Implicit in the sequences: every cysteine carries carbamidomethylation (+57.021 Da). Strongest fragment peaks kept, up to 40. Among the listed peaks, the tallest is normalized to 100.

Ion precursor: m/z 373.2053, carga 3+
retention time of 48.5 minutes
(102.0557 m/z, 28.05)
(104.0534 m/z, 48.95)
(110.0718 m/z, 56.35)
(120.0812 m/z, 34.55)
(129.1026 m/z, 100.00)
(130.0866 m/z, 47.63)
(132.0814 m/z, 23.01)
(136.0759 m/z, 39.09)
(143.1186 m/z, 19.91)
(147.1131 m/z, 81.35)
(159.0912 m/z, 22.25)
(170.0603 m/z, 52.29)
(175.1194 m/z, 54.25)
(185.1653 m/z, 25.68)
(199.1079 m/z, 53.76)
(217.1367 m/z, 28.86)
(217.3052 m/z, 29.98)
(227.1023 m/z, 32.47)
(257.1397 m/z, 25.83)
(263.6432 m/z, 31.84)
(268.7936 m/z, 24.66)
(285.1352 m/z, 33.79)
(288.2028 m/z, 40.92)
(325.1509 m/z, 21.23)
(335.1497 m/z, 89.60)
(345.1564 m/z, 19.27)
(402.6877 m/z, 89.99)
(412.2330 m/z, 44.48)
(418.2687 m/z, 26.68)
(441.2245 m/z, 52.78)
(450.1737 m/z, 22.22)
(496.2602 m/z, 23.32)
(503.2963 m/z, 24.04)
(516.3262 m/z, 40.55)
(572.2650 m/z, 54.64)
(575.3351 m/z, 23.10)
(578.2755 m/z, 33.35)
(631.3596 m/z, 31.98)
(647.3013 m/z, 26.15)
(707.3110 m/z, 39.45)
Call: WREVEASLK, probability 90%
Modifications: none; Chemical formula: C50H80N14O15; Mass error: +1.2 ppm; Intensity explained: 19%; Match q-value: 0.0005; Order not shown by the fragments: W1-E5, A6-L8
Matched peaks: 102.0557 immonium E | 129.1026 y1-H2O | 130.0866 y1-NH3 | 147.1131 y1 | 159.0912 immonium W | 418.2687 y4
Probable co-eluting peptide: HFVGMLPEKDCR, 4+, precursor 372.93. Ions: 175.1194 y1 | 285.1352 b2 | 335.1497 y2 | 441.2245 b4 | 450.1737 y3 | 572.2650 b5 | 578.2755 y4 | 707.3110 y5

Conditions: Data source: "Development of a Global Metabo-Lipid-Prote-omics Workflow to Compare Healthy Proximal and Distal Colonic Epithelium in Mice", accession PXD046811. The sample analysed here came from Mus musculus. Protein digestion was performed with trypsin. Acquisition details: instrument Q Exactive HF-X, fragmentation HCD.